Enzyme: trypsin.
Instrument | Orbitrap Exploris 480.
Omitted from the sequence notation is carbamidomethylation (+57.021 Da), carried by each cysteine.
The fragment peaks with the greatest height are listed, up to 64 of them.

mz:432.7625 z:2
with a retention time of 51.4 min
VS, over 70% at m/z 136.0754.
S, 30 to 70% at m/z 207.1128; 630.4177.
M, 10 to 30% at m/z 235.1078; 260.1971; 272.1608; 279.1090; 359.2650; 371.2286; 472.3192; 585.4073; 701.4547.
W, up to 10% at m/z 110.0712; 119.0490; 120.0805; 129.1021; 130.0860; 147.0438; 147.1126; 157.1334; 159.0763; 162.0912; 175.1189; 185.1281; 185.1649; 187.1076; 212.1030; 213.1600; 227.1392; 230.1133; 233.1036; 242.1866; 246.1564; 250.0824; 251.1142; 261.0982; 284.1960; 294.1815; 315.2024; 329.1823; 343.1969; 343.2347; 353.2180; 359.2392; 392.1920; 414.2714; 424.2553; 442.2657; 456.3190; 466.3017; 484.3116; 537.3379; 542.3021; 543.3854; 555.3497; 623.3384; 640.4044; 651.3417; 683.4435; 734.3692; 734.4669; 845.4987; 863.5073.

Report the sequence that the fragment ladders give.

Precursor record: m/z 432.7625 | charge 2+ | neutral mass 863.510 Da.

y ions, from the C-terminus, starting at water plus a proton (19.018):
y1 147.1126: +128.0948 = K
y2 260.1971: +113.0845 = L/I
y3 359.2650: +99.0679 = V
y5 543.3854: +184.1204 = perhaps A + L/I (order unknown)
y6 630.4177: +87.0323 = S
y7 701.4547: +71.0370 = A
Remainder from the last y ion to MH+: 163.06 = Y

That gives YAS{184.1204}VLK; these steps do not settle the rest. Read L as L or I.

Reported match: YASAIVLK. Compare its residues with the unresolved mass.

The gap of 184.1204 is AI, calculated 184.121.
The peptide's calculated mass is 863.512 Da.

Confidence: very strong, 99%
Marked peaks: 129.1021 [y1-H2O] | 130.0860 [y1-NH3] | 136.0754 [imm(Y)] | 147.1126 [y1] | 157.1334 [internal-AI-CO] | 159.0763 [internal-AS] | 185.1281 [internal-AI] | 185.1649 [internal-IV-CO] | 207.1128 [a2] | 212.1030 [internal-ASA-H2O] | 213.1600 [internal-IV] | 230.1133 [internal-ASA] | 235.1078 [b2] | 242.1866 [y2-H2O] | 260.1971 [y2] | 272.1608 [internal-SAI] | 284.1960 [internal-AIV] | 343.1969 [internal-ASAI] | 359.2650 [y3] | 371.2286 [internal-SAIV] | 543.3854 [y5] | 630.4177 [y6] | 683.4435 [y7-H2O] | 701.4547 [y7]